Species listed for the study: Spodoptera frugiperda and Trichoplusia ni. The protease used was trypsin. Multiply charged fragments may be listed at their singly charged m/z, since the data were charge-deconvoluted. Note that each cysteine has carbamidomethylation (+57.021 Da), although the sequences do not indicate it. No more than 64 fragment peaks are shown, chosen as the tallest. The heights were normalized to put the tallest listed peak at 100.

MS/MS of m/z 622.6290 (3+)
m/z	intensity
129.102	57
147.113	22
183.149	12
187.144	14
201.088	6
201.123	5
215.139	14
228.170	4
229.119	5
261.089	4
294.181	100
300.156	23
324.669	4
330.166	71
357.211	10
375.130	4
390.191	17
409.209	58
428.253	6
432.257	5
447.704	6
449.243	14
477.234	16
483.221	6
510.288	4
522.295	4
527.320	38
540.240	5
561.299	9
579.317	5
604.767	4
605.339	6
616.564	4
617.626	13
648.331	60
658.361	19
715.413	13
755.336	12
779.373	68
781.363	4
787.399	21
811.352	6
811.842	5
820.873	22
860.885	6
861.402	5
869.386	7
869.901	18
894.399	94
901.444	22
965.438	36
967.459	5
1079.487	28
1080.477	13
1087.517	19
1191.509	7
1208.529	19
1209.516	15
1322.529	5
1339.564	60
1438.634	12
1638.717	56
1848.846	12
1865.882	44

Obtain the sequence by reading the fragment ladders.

The precursor sits at m/z 622.6290 with charge 3+, so the neutral mass is 1864.865 Da.

y series, read from the C-terminus, beginning at water plus a proton (19.018):
y1 147.113: +128.095 = K
y3 432.257: +285.144 = a gap that may be E + R, or V + W (this step gives no order)
y4 561.299: +129.042 = E
y5 648.331: +87.032 = S
y6 779.373: +131.042 = M
y7 894.399: +115.026 = D
y8 965.438: +71.039 = A
y9 1079.487: +114.049 = N
y10 1208.529: +129.042 = E
y11 1339.564: +131.035 = M
y12 1438.634: +99.070 = V
y14 1638.717: +200.083 = a gap that may be A + E (this step gives no order)
What remains between the final y ion and the whole peptide (MH+)? 227.16 = a gap that may be A + R, or K + V (this step gives no order)

b series, read from the N-terminus, starting from a proton (1.007):
b2 228.170: +227.163 = a gap that may be K + V (this step gives no order)
b3 357.211: +129.041 = E
b4 428.253: +71.042 = A
b5 527.320: +99.067 = V
b6 658.361: +131.041 = M
b7 787.399: +129.038 = E
b8 901.444: +114.045 = N
b(n) 1087.517: +186.073 = a gap that may be W, or A + D, or E + G (this step gives no order)

Reading, N- to C-terminus: <227.163>EAVMENADMSE<285.144>K (unresolved stretches are given as masses).

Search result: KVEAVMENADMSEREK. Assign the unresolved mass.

- KV: calculated 227.163, observed 227.163
- RE: calculated 285.144, observed 285.144
Total: 1864.866 Da calculated, 1864.865 Da from the precursor.

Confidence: high
Labelled peaks:
y1: 147.113
y3: 432.257
y4: 561.299
y5: 648.331
y5++: 324.669
y6: 779.373
y6++: 390.191
y7: 894.399
y7++: 447.704
y8: 965.438
y8++: 483.221
y9: 1079.487
y9++: 540.240
y10: 1208.529
y10++: 604.767
y11: 1339.564
y12: 1438.634
y13++: 755.336
y14: 1638.717
y15++: 869.386
b2: 228.170
b3: 357.211
b4: 428.253
b5: 527.320
b6: 658.361
b7: 787.399
b8: 901.444
b10: 1087.517
y1-H2O: 129.102
y10-NH3: 1191.509
y11-NH3: 1322.529
y14-NH3++: 811.352
y15-NH3++: 860.885
b5-NH3: 510.288
parent: 1865.882
internal EA: 201.088
internal VE-CO: 201.123
internal VE: 229.119
internal ME: 261.089
internal VEA: 300.156